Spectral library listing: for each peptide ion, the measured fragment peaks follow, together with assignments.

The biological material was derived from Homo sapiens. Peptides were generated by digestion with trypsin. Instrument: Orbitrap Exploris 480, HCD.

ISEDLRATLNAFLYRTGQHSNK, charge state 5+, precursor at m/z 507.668
120.08 100 immonium F
125.57 13
126.06 12
129.10 55 y1-H2O
130.09 19 y1-NH3
136.08 62 immonium Y
147.11 35 y1
154.05 14
159.09 14
171.08 12
173.13 28 a2
175.12 20
185.16 86
187.14 10
189.09 62
199.18 11
201.12 29 b2
213.16 31
215.14 25
217.08 24
228.13 21
228.48 48
243.13 46
261.16 19 y2
265.12 11
288.20 13
348.19 18 y3
453.79 40
485.25 13 y4
535.32 44
537.27 10 y9-NH3 2+
545.77 33 y9 2+
548.32 13
587.39 12
590.84 10
593.80 18 y10-NH3 2+
602.31 60 y10 2+
605.82 11
606.30 10
618.35 13
667.34 11 y11-NH3 2+
668.34 11
675.85 49 y11 2+
688.38 18
691.70 11
697.38 28 y18 3+
700.43 18
704.34 26
711.37 48 y12 2+
712.37 11
730.05 28
735.72 33 y19 3+
740.36 19
746.45 26
755.37 13
768.40 29 y13 2+
773.38 34
784.42 13
803.46 17
809.53 11
886.47 21 b8
906.58 56
1000.50 18
1069.64 22
Posterior probability: 99%

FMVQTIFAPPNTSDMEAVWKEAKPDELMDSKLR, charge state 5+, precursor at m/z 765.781
120.08 77 immonium F
129.10 36
136.08 17
141.10 9
159.09 24 immonium W
175.12 14 y1
187.14 7
203.12 16
212.10 17 int(PN)
228.13 8 int(VQ)
228.47 26
251.12 20 a2
279.12 16 b2
329.18 8 int(VQT)
339.16 7
361.19 9
503.33 16 y4
602.30 14 y10 2+
607.29 9 b5
618.36 15 y5
660.36 8
698.35 7
698.59 8
698.84 8
702.37 18 b6-H2O
718.35 14
718.60 11
720.38 11 b6
722.60 66
722.85 100
723.10 72
743.32 9
749.40 19 y6
757.39 7 y13-H2O 2+
767.40 8
811.98 11
830.44 15 y14 2+
842.91 11
862.49 9 y7
867.45 9 b7
872.35 9
920.47 9 b8-H2O
923.48 21 y15 2+
925.14 12
925.45 20
930.53 12
930.78 24 y24 3+
931.76 11
943.38 13
957.46 11
957.78 7
958.13 9
963.13 42 y25 3+
991.52 12 y8
1003.55 7
1009.04 7
1042.45 17
1072.51 14
1073.54 8 y28 3+
1130.67 9
1203.60 58 y10
1239.60 7 y21 2+
1290.15 7
1290.62 10
Posterior probability: 99%

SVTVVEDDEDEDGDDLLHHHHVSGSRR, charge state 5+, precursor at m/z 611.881
129.10 13
136.08 7
159.11 100 a2
171.15 10
173.09 7
173.13 58 int(VT-CO)
175.12 28 y1
181.06 7
185.06 8
187.11 33 b2
199.07 8
201.12 42 int(VT)
217.08 19 int(ED-CO)
219.12 7
227.07 14 int(ED-H2O)
228.46 22
229.12 13 int(VE)
231.06 7 int(DD)
245.08 21 int(ED)
270.15 25 b3-H2O
288.15 18 b3
300.19 8 int(VTV)
342.09 13 int(EDD-H2O)
355.07 11
357.07 19
360.10 18 int(EDD)
369.21 28 b4-H2O
387.22 14 b4
399.72 18 y7 2+
468.25 28 y8 2+
479.26 9 y12 3+
488.24 13
517.94 9
536.78 30 y9 2+
562.30 10 y5
567.28 8
574.95 36 y15 3+
605.31 35 y10 2+
607.30 10
637.28 11
650.31 31
656.32 17 y17 3+
661.85 15 y11 2+
662.35 17 y11 2+ isotope
682.98 7
694.65 15 y18 3+
718.39 18 y12 2+
718.89 15
725.33 7
731.66 9
768.86 12
775.90 17 y13 2+
776.41 14
812.39 9
814.35 8 y21 3+
824.39 10
852.03 13
857.36 10 y22 3+
861.93 21 y15 2+
919.45 21 y16 2+
975.46 15 y17-NH3 2+
984.47 8
1041.47 10 y18 2+
1221.51 7
Posterior probability: 99%

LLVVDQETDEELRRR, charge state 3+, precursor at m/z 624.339
120.08 100
129.07 10
129.10 40
136.08 33
147.11 10
155.08 11
171.15 18
175.12 75 y1
185.16 9
186.09 9
191.12 49
199.18 95 a2
219.11 18
227.18 88 b2
228.46 12
326.24 12 b3
429.75 28 y6 2+
599.30 10
602.31 15 y9 2+
603.30 10
603.55 13
603.80 12
615.33 14
619.31 14
619.55 10
619.81 22
636.32 15
657.33 14 y10-H2O 2+
657.83 24 y10-NH3 2+
666.34 42 y10 2+
668.02 9
676.35 18
678.34 10
695.33 12
697.04 10
714.85 12 y11-H2O 2+
715.34 20 y11-NH3 2+
723.85 52 y11 2+
743.37 13
744.38 14
744.88 28
745.38 30
764.38 16 y12-H2O 2+
764.88 28 y12-NH3 2+
773.38 70 y12 2+
791.39 8
791.88 13
792.90 15
799.40 9
800.40 12
805.41 10
808.91 14
809.41 16
813.92 16 y13-H2O 2+
814.41 33 y13-NH3 2+
822.92 74 y13 2+
865.46 12
865.96 20
879.46 15 y14 2+
922.50 14
958.54 9
1001.53 9
1044.56 9
1045.05 22
Posterior probability: 99%